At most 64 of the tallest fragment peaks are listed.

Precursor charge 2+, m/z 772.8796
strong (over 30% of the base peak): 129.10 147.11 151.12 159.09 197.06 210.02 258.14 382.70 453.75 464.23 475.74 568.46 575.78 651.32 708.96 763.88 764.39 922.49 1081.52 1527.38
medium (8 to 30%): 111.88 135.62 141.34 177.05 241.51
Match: REIHDLWMSTEK
P(correct): 90%
Mods: none | Elemental formula: C67H105N19O21S | Monoisotopic mass: 1543.7453 Da | Mass error: -0.4 ppm | Intensity explained: 57% | Measured neutral mass: 1543.745 Da
Interpreted peaks: 129.10: y1-H2O | 147.11: y1 | 159.09: immonium W | 258.14: y2-H2O | 382.70: b6++ | 464.23: y4 | 475.74: b7++ | 575.78: b9-H2O++ | 651.32: b5 | 763.88: precursor-H2O++ | 764.39: b6 | 1081.52: b8

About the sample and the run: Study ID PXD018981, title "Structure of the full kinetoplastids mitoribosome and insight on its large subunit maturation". Species in the dataset: Leishmania tarentolae and Trypanosoma cruzi cruzi. For digestion, trypsin was used. The mass spectrometer was Q Exactive.